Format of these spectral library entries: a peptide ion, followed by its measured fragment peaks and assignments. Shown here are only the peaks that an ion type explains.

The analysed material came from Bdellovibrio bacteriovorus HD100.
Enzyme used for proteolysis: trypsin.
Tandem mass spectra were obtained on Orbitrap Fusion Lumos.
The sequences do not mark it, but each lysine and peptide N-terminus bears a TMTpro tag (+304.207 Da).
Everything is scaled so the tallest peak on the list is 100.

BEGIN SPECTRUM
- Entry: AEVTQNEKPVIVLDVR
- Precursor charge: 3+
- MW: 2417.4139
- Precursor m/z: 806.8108
peak_mz;I(rel);annotation
257.160;4;y2-NH3
274.187;100;y2
305.214;6;intact tag
310.212;2;int. PVI
348.256;2;a1
376.251;9;b1
389.213;4;y3
477.297;2;a2
502.296;3;y4
505.294;12;b2
601.365;5;y5
604.361;12;b3
671.939;3;y9++
672.441;4;y9++ 13C
705.410;5;b4
714.446;4;y6
754.931;25;b8++
801.138;5;prec-NH3+++
833.467;5;b5
852.991;7;b10++
908.035;3;y13++
908.536;4;y13++ 13C
909.535;6;b11++
910.034;8;b11++ 13C
910.570;25;y8
947.513;3;b6
959.064;4;b12++
1073.124;12;b14++
1073.624;22;b14++ 13C
1076.553;8;b7
1342.870;3;y9
END SPECTRUM
Probability correct: 99%

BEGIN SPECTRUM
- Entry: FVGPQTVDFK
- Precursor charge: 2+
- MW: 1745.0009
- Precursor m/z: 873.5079
peak_mz;I(rel);annotation
305.213;63;intact tag
424.289;46;a1
451.320;80;y1
452.284;95;b1
523.356;18;a2
551.350;100;b2
598.388;92;y2
608.374;27;b3
713.414;76;y3
864.506;23;prec-H2O++
913.536;16;y5
934.528;27;b6
1033.599;20;b7
1138.648;39;y7
1148.629;55;b8
1195.665;68;y8
1294.743;36;y9
END SPECTRUM
Probability correct: 99%

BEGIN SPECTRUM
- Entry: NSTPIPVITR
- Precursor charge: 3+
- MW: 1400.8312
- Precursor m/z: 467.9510
peak_mz;I(rel);annotation
169.133;9;int. PV-CO
175.118;6;y1
197.128;10;int. PV
293.189;17;y5++
305.213;7;intact tag
310.211;5;int. IPV
372.224;3;y3-NH3
389.250;14;y3
391.263;2;a1
419.256;22;b1
478.293;3;a2
488.277;15;b2-H2O
488.319;11;y4
506.288;19;b2
568.343;5;y5-NH3
579.342;7;a3
585.370;100;y5
589.325;32;b3-H2O
607.336;38;b3
698.453;4;y6
778.483;1;y7-NH3
789.478;2;a5
795.506;24;y7
817.471;2;b5
END SPECTRUM
Probability correct: 99%